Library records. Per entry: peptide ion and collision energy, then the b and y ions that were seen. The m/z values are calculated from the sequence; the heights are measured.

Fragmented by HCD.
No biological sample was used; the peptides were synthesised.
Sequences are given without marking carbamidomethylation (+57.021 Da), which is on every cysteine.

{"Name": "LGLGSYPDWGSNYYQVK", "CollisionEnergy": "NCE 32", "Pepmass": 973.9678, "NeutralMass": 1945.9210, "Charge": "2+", "data": [[147.113, 11, "y(1)"], [171.113, 14, "b(2)"], [246.181, 13, "y(2)"], [284.197, 4, "b(3)"], [341.218, 6, "b(4)"], [374.240, 12, "y(3)"], [428.250, 5, "b(5)"], [537.303, 22, "y(4)"], [591.314, 6, "b(6)"], [678.815, 21, "y(11)^2+"], [700.366, 10, "y(5)"], [760.346, 7, "y(12)^2+"], [814.409, 8, "y(6)"], [901.441, 11, "y(7)"], [958.463, 33, "y(8)"], [989.473, 1, "b(9)"], [1144.542, 30, "y(9)"], [1247.569, 2, "b(12)"], [1259.569, 11, "y(10)"], [1356.622, 100, "y(11)"], [1519.685, 8, "y(12)"], [1606.717, 3, "y(13)"], [1663.739, 3, "y(14)"]]}

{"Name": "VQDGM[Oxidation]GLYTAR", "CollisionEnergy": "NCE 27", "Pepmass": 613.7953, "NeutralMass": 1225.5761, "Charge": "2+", "data": [[175.119, 5, "y(1)"], [228.134, 43, "b(2)"], [246.156, 6, "y(2)"], [343.161, 10, "b(3)"], [347.204, 12, "y(3)"], [400.183, 3, "b(4)"], [510.267, 21, "y(4)"], [547.218, 2, "b(5)"], [564.261, 29, "y(10)^2+"], [623.351, 3, "y(5)"], [680.373, 21, "y(6)"], [717.324, 2, "b(7)"], [827.408, 6, "y(7)"], [884.429, 22, "y(8)"], [981.435, 4, "b(9)"], [999.456, 100, "y(9)"], [1127.515, 4, "y(10)"]]}

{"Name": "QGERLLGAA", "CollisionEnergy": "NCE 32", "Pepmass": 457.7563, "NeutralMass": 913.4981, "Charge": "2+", "data": [[161.092, 94, "y(2)"], [186.087, 9, "b(2)"], [218.114, 22, "y(3)"], [292.661, 3, "b(5)^2+"], [331.198, 6, "y(4)"], [349.203, 12, "b(6)^2+"], [377.714, 16, "b(7)^2+"], [413.233, 53, "b(8)^2+"], [471.231, 25, "b(4)"], [584.315, 28, "b(5)"], [600.383, 28, "y(6)"], [697.399, 69, "b(6)"], [729.425, 47, "y(7)"], [754.421, 100, "b(7)"], [786.447, 81, "y(8)"], [825.458, 28, "b(8)"]]}

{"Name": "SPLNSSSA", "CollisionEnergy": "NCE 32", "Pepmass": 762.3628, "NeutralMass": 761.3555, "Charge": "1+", "data": [[185.092, 56, "b(2)"], [264.119, 17, "y(3)"], [298.176, 54, "b(3)"], [412.219, 100, "b(4)"], [465.194, 23, "y(5)"], [499.251, 56, "b(5)"], [586.283, 13, "b(6)"], [675.331, 22, "y(7)"]]}

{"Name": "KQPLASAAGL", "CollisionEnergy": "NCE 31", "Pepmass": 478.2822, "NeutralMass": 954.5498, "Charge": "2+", "data": [[132.102, 66, "y(1)"], [189.123, 100, "y(2)"], [257.161, 13, "b(2)"], [260.160, 14, "y(3)"], [313.187, 4, "b(6)^2+"], [348.706, 5, "b(7)^2+"], [384.224, 5, "b(8)^2+"], [418.230, 5, "y(5)"], [467.298, 6, "b(4)"], [538.335, 12, "b(5)"], [625.367, 18, "b(6)"], [696.404, 71, "b(7)"], [767.441, 28, "b(8)"], [824.462, 33, "b(9)"]]}

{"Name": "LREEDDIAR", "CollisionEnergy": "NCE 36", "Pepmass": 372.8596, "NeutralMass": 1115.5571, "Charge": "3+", "data": [[175.119, 47, "y(1)"], [246.156, 100, "y(2)"], [270.192, 17, "b(2)"], [359.240, 31, "y(3)"], [399.235, 10, "b(3)"], [474.267, 12, "y(4)"], [502.244, 1, "y(8)^2+"], [528.278, 10, "b(4)"], [589.294, 3, "y(5)"], [643.305, 16, "b(5)"], [758.332, 15, "b(6)"]]}